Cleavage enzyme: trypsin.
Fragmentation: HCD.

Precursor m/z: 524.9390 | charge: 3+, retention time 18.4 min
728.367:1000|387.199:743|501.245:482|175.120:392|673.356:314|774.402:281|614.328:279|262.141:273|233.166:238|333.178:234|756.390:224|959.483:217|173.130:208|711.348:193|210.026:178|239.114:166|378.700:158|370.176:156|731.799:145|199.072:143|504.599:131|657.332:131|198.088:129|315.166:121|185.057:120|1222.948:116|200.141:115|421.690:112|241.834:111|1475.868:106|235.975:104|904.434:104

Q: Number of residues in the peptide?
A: A total of 14 residues.

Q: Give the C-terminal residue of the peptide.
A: Arginine (R)

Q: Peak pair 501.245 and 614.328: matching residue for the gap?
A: Here the gap is 113.083, a match for leucine or isoleucine (L/I) with its residue mass of 113.084.

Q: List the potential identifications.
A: KLTDTNTANLNPDR (prob. 99%)

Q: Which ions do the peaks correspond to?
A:
  728.367 y6
  387.199 y3
  501.245 y4
  175.120 y1
  673.356 b6
  774.402 b7
  614.328 y5
  756.390 b7-18
  959.483 b9
  711.348 y6-17
  378.700 b7-18^2
  370.176 y3-17